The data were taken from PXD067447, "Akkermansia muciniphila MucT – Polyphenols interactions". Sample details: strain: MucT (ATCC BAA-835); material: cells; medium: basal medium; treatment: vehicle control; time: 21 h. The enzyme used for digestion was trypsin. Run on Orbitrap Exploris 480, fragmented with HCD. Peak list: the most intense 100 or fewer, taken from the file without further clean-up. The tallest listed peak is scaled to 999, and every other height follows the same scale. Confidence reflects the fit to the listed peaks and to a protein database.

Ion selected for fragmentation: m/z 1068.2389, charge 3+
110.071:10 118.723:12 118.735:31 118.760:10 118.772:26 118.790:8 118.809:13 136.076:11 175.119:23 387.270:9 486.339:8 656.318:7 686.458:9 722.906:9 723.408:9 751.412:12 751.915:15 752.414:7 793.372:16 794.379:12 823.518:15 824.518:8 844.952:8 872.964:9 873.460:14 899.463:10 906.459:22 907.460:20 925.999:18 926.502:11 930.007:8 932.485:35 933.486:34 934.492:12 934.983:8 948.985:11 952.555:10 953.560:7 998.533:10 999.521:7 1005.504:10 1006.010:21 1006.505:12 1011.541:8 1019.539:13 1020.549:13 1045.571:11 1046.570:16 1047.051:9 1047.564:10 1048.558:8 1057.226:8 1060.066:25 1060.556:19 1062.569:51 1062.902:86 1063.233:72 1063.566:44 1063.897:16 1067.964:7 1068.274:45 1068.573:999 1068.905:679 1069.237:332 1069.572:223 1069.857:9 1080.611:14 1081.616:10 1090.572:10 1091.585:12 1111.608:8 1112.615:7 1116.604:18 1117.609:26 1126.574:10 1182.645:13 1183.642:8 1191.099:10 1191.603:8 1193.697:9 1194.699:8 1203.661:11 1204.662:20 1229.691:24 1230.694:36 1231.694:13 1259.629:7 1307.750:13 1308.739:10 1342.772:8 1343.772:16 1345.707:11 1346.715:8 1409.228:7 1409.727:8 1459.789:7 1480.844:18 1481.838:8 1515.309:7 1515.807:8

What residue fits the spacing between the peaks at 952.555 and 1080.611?
The difference is 128.056, which corresponds to glutamine (Q), residue mass 128.059.

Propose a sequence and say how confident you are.
VRLTNGEEVIAYIGGEGHNLQEHSIVLVR
Conf.: 0.99
Other possibilities: none in contention

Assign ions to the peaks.
175.119 (y(1)), 387.270 (y(3)), 486.339 (y(4)), 686.458 (y(6)), 823.518 (y(7)), 952.555 (y(8)), 1080.611 (y(9)), 1193.697 (y(10)), 1307.750 (y(11)), 722.906 (y(12) 2+), 751.412 (y(13) 2+), 872.964 (y(16) 2+), 1046.570 (y(19) 2+), 899.463 (b(8)), 998.533 (b(9)), 1111.608 (b(10)), 1182.645 (b(11)), 1345.707 (b(12)), 1005.504 (b(19) 2+), 1409.228 (y(26)-NH3 2+), 1062.569 (precursor-NH3 3+), 110.071 (imm(H)), 136.076 (imm(Y)), 723.408 (y(12) 2+ isotope), 751.915 (y(13) 2+ isotope), 752.414 (y(13) 2+ 2nd isotope), 824.518 (y(7) isotope), 873.460 (y(16) 2+ isotope), 953.560 (y(8) isotope), 1006.010 (b(19) 2+ isotope), 1006.505 (b(19) 2+ 2nd isotope), 1062.902 (precursor-NH3 3+ isotope), 1063.233 (precursor-NH3 3+ 2nd isotope), 1063.566 (precursor-NH3 3+ 3rd isotope), 1081.616 (y(9) isotope), 1112.615 (b(10) isotope), 1183.642 (b(11) isotope), 1194.699 (y(10) isotope), 1346.715 (b(12) isotope), 1409.727 (y(26)-NH3 2+ isotope)
Probably co-isolated: WVNQQHIIALPAEEFALR, charge 2, m/z 1068.08; its peaks: 656.318 (b(5)), 793.372 (b(6)), 906.459 (b(7)), 932.485 (y(8)), 1019.539 (b(8)), 1045.571 (y(9)), 1116.604 (y(10)), 1203.661 (b(10)), 1229.691 (y(11)), 1342.772 (y(12))